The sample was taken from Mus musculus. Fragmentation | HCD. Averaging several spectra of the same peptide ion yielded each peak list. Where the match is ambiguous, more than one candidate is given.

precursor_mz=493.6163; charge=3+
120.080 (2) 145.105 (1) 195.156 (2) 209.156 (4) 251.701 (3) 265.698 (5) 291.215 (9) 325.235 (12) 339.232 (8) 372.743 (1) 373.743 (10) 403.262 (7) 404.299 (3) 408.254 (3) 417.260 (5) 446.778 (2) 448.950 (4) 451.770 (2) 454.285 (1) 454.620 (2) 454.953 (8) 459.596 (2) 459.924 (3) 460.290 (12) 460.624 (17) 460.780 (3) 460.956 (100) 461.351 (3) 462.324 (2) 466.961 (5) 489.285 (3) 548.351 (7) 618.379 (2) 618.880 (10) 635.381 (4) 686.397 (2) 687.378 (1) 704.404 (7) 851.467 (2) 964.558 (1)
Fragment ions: [(291.215, "y1 +K[+144.1021]"), (404.299, "y2 +L"), (548.351, "y4 +SG"), (635.381, "y5 +S"), (209.156, "b1²⁺ +[+144.1021]-K[+144.1021]"), (265.698, "b2²⁺ +L"), (339.232, "b3²⁺ +F"), (704.404, "y6-H3PO4"), (851.467, "y7-H3PO4"), (964.558, "y8-H3PO4"), (373.743, "b4-H3PO4²⁺"), (417.260, "b5-H3PO4²⁺"), (460.780, "b6-H3PO4²⁺"), (489.285, "b7-H3PO4²⁺"), (460.956, "parent-H3PO4³⁺"), (120.080, "immonium F"), (145.105, "tag ion")]
Sequence: [+144.1021]-K[+144.1021]LFS[+79.9663]SSGLK[+144.1021] (95%)
Chemical formula: C56[13C]9H112N14[15N]3O19P; Bonds covered: 7 of 8; Species: Mus musculus; Order not shown by the fragments: S6-G7